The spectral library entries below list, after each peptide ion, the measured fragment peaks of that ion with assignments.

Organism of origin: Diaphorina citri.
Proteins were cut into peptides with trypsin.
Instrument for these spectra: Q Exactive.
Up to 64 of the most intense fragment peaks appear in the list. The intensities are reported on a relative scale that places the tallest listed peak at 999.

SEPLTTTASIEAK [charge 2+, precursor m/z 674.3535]
102.055 61 immonium E
110.071 130
112.112 37
116.070 52
121.540 31
126.054 98
129.102 226 y1-H2O+
130.086 109 y1-NH3+
132.568 36
135.881 35
136.075 77
141.102 76
144.066 41
147.113 147 y1+
154.049 49
169.097 71
171.076 143
173.129 57
175.119 49
183.149 999 int. PL-CO
189.086 363 a2+
211.143 640 int. PL
214.518 35
215.139 53 int. LT
217.082 309 b2+
218.149 177 y2+
221.092 44
230.111 36
254.148 32 int. ASI-H2O
258.256 34
272.160 39 int. ASI
294.180 96 int. PLT-H2O
312.190 170 int. PLT
314.134 73 b3+
329.182 74 y3-H2O+
347.191 80 y3+
399.222 42
413.237 43 int. PLTT
416.774 35
443.229 40
460.276 37 y4+
547.307 132 y5+
548.806 93
557.311 373 y11-H2O++
563.946 43
566.315 437 y11++
618.347 131 y6+
638.811 61
719.390 192 y7+
787.144 37
788.359 59
820.440 241 y8+
921.487 681 y9+
1034.572 157 y10+
1131.619 183 y11+
Confidence: 0.99

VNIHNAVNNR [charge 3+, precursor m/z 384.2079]
84.045 104
84.081 154
86.097 189 immonium L/I
87.056 86 immonium N
87.782 59
110.072 999 immonium H
116.071 85
129.102 222
136.076 81
158.093 85 y1-NH3+
166.061 84
169.098 82
175.119 176 y1+
200.140 206
203.727 75
223.156 67 int. IH-CO
246.157 146
251.150 87 int. IH
252.109 118 int. HN
260.580 65
343.677 75
386.179 105 y3-NH3+
402.247 136
403.204 296 y3+
404.201 182 y7-NH3++
412.710 421 y7++
502.271 152 y4+
573.310 240 y5+
618.902 73
670.333 86 y6-NH3+
687.354 516 y6+
747.730 78
824.401 123 y7+
Confidence: 0.99